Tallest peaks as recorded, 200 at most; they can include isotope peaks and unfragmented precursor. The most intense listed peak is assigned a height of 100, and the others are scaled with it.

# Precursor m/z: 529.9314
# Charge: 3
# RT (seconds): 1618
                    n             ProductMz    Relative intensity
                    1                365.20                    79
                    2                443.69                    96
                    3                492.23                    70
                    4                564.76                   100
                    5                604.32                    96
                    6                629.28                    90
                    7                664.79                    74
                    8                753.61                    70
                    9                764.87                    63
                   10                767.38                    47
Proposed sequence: RYGDEQHLEEALK - uncertain
Measured neutral mass: 1586.772 Da
What each peak is:
b(7)++	443.69
b(4)	492.23
b(9)++	564.76
b(10)++	629.28
b(11)++	664.79

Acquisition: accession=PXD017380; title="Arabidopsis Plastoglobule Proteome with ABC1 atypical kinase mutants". The sample was prepared from Arabidopsis thaliana. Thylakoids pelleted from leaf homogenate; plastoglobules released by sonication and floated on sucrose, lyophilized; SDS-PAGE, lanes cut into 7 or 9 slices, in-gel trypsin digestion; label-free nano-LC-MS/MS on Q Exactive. The sample: strain: Col-0; time: 2.5 weeks growth; medium: soil, 16 hour photoperiod. The proteins were cleaved with trypsin. MS used: Q Exactive.